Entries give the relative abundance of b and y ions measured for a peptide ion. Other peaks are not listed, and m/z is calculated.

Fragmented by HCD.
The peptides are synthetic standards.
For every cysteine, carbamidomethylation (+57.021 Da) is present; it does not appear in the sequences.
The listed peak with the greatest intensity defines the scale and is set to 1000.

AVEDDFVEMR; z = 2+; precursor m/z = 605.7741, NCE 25
171.113/520 = b2+
175.119/140 = y1+
300.155/70 = b3+
306.159/120 = y2+
415.182/50 = b4+
435.202/290 = y3+
520.721/60 = y8++
530.209/30 = b5+
534.270/220 = y4+
570.255/40 = y9++
677.278/40 = b6+
681.339/180 = y5+
776.346/10 = b7+
796.366/170 = y6+
911.393/420 = y7+
1040.435/1000 = y8+

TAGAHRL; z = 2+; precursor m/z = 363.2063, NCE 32
173.092/200 = b2+
230.114/80 = b3+
248.653/80 = y4++
277.164/190 = y5++
288.203/80 = y2+
297.659/20 = b6++
312.682/140 = y6++
425.262/230 = y3+
496.299/140 = y4+
553.320/1000 = y5+
624.358/240 = y6+

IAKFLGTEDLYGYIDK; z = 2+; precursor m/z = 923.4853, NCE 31
147.113/200 = y1+
185.128/70 = b2+
262.140/450 = y2+
313.223/280 = b3+
375.224/220 = y3+
460.292/890 = b4+
538.287/160 = y4+
573.376/340 = b5+
595.309/490 = y5+
630.397/90 = b6+
758.372/250 = y6+
831.425/370 = y14++
866.943/140 = y15++
871.456/260 = y7+
975.515/80 = b9+
986.483/170 = y8+
1115.526/170 = y9+
1216.573/180 = y10+
1273.595/1000 = y11+
1308.683/70 = b12+
1386.679/650 = y12+
1471.747/50 = b13+
1533.747/410 = y13+

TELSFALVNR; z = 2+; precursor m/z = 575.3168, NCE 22
175.119/20 = y1+
231.098/1000 = b2+
289.162/130 = y2+
344.182/310 = b3+
360.214/20 = y6++
388.230/200 = y3+
431.214/150 = b4+
460.272/160 = y8++
501.314/240 = y4+
524.793/20 = y9++
572.352/440 = y5+
578.282/40 = b5+
649.319/60 = b6+
719.420/370 = y6+
762.403/40 = b7+
806.452/690 = y7+
861.472/20 = b8+
919.536/710 = y8+

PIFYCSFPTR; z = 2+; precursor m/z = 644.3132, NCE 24
175.119/20 = y1+
211.144/480 = b2+
358.213/210 = b3+
373.219/120 = y3+
520.288/60 = y4+
521.276/70 = b4+
539.245/70 = y8++
595.787/20 = y9++
607.320/130 = y5+
681.307/40 = b5+
767.350/260 = y6+
768.339/90 = b6+
915.407/30 = b7+
930.414/370 = y7+
1077.482/1000 = y8+
1190.566/80 = y9+

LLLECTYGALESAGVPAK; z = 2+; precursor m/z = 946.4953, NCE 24
147.113/70 = y1+
218.150/20 = y2+
227.175/290 = b2+
315.203/1000 = y3+
340.259/150 = b3+
414.271/40 = y4+
469.302/160 = b4+
471.293/110 = y5+
542.330/70 = y6+
629.362/180 = y7+
712.348/100 = y14++
730.380/70 = b6+
758.404/140 = y8+
776.869/120 = y15++
833.411/300 = y16++
871.488/190 = y9+
889.953/30 = y17++
893.444/110 = b7+
942.525/130 = y10+
950.465/50 = b8+
999.547/620 = y11+
1021.502/70 = b9+
1134.586/40 = b10+
1162.610/400 = y12+
1263.629/360 = b11+
1350.661/20 = b12+
1421.698/30 = b13+
1423.689/330 = y14+
1478.720/50 = b14+
1552.731/170 = y15+
1577.788/180 = b15+
1665.815/60 = y16+

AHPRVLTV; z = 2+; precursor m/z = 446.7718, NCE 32
110.071/100 = H immonium
118.086/20 = y1+
209.103/540 = b2+
219.134/30 = y2+
337.708/10 = b6++
411.253/40 = y7++
561.326/10 = b5+
587.388/10 = y5+
674.410/30 = b6+
684.440/1000 = y6+

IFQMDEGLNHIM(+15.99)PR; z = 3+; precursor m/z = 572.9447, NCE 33
175.119/220 = y1+
261.160/396 = b2+
272.172/439 = y2+
335.179/55 = y5++
389.218/143 = b3+
392.200/121 = y6++
419.207/363 = y3+
448.742/22 = y7++
477.253/363 = y8++
532.291/297 = y4+
541.774/308 = y9++
599.288/450 = y10++
664.808/1000 = y11++
669.350/308 = y5+
723.331/22 = b12++
728.837/385 = y12++
783.393/319 = y6+
802.371/363 = y13++
896.477/66 = y7+
953.499/198 = y8+
1082.541/88 = y9+
1197.568/143 = y10+
1328.609/77 = y11+

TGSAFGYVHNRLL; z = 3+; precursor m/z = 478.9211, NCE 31
132.102/70 = y1+
159.076/680 = b2+
245.186/20 = y2+
246.108/140 = b3+
326.698/280 = y5++
376.232/180 = y6++
401.287/80 = y3+
457.764/130 = y7++
486.275/600 = y8++
515.330/410 = y4+
559.809/1000 = y9++
595.327/340 = y10++
638.844/410 = y11++
652.389/780 = y5+
667.354/330 = y12++
751.457/320 = y6+
914.521/100 = y7+
971.542/290 = y8+
1118.611/80 = y9+

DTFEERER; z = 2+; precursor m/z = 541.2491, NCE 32
175.119/160 = y1+
217.082/70 = b2+
295.156/150 = y4++
304.162/30 = y2+
359.678/20 = y5++
433.212/80 = y6++
460.263/40 = y3+
483.736/1000 = y7++
493.193/10 = b4+
589.305/30 = y4+
718.348/30 = y5+
778.337/30 = b6+
865.416/20 = y6+
907.379/70 = b7+

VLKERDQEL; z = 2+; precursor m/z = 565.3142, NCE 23
132.102/50 = y1+
213.160/340 = b2+
261.145/50 = y2+
389.203/280 = y3+
435.246/80 = b7++
459.238/1000 = y7++
470.297/60 = b4+
499.767/840 = b8++
515.780/430 = y8++
660.331/110 = y5+
741.425/560 = b6+
789.374/330 = y6+
869.484/100 = b7+
917.469/850 = y7+
998.527/60 = b8+
1030.553/50 = y8+

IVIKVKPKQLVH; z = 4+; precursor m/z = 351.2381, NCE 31
156.077/1000 = y1+
213.160/130 = b2+
255.145/140 = y2+
341.255/30 = b6++
359.569/70 = y9+++
361.221/160 = y6++
368.229/70 = y3+
397.264/190 = y10+++
425.269/180 = y7++
430.287/130 = y11+++
474.803/180 = y8++
496.288/50 = y4+
517.858/20 = b9++
538.851/580 = y9++
553.407/10 = b5+
595.393/190 = y10++
624.383/50 = y5+
721.436/470 = y6+
849.531/90 = y7+
948.599/50 = y8+
1034.708/20 = b9+